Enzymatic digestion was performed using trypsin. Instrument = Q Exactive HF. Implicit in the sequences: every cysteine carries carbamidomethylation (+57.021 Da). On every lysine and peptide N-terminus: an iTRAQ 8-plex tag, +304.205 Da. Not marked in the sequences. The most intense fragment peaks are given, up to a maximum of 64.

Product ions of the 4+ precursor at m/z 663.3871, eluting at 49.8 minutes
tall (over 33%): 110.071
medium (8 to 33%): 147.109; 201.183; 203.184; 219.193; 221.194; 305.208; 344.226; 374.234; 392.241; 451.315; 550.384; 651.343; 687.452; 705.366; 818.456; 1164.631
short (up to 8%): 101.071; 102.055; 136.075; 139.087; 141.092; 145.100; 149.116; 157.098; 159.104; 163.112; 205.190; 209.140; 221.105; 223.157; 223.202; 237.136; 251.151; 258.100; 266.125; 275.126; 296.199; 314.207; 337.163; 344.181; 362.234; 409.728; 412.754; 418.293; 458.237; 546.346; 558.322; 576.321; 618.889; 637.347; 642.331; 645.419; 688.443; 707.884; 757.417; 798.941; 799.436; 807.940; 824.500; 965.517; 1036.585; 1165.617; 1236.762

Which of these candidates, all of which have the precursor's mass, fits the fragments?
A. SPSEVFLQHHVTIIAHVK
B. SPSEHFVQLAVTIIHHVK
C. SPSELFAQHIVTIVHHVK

C - SPSELFAQHIVTIVHHVK.

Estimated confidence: firm
Peaks accounted for: 101.071 Imm-Q | 102.055 Imm-E | 110.071 Imm-H | 209.140 internal VH-CO | 237.136 internal VH | 251.151 internal HI | 266.125 internal QH | 275.126 internal HH | 314.207 internal IVT | 337.163 internal AQH | 344.226 y3^2+ | 392.241 b1 | 412.754 y4^2+ | 451.315 y1 | 550.384 y2 | 558.322 b3-H2O | 576.321 b3 | 618.889 y8^2+ | 642.331 b9-H2O^2+ | 651.343 b9^2+ | 687.452 y3 | 705.366 b4 | 707.884 b10^2+ | 757.417 b11^2+ | 798.941 b12-H2O^2+ | 799.436 b12-NH3^2+ | 807.940 b12^2+ | 818.456 b5 | 824.500 y4 | 965.517 b6 | 1164.631 b8 | 1236.762 y8